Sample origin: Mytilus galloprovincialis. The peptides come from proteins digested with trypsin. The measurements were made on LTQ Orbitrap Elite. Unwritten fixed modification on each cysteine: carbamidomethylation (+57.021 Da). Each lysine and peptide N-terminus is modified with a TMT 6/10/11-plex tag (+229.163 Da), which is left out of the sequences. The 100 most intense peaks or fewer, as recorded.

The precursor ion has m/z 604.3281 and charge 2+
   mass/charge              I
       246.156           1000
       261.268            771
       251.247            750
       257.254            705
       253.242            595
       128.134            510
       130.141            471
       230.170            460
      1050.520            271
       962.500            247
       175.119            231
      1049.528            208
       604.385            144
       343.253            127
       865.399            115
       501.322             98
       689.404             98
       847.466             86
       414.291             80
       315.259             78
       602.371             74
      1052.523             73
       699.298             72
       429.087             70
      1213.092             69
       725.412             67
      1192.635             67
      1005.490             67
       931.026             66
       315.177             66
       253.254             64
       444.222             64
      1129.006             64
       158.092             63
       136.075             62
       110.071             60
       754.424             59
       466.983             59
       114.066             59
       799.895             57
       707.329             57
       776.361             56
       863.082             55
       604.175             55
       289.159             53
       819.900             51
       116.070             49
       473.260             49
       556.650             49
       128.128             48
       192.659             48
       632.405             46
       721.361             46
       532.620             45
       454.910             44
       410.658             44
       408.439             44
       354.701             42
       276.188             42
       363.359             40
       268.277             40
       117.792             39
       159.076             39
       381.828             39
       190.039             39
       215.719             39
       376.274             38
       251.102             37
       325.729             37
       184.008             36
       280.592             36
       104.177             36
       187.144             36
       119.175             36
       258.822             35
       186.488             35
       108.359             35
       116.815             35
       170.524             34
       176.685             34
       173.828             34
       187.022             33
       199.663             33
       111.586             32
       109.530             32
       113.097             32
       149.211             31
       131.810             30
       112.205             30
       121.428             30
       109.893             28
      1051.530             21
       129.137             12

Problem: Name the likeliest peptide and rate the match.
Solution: LASTSASN[Deamidated]AR, very high

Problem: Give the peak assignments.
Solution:
175.119  y1+ +R
246.156  y2+ +A
707.329  y7+
865.399  y9+ +AS
343.253  b1+ +L
414.291  b2+ +A
501.322  b3+ +S
602.371  b4+ +T
689.404  b5+ +S
847.466  b7+ +AS
962.500  b8+ +N[Deamidated]
158.092  y1-NH3+
776.361  y8-H2O+
315.259  a1+
230.170  intact tag
128.128  reporter
128.134  reporter
129.137  reporter
130.141  reporter

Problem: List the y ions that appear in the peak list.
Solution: y1, y2, y7 and y9.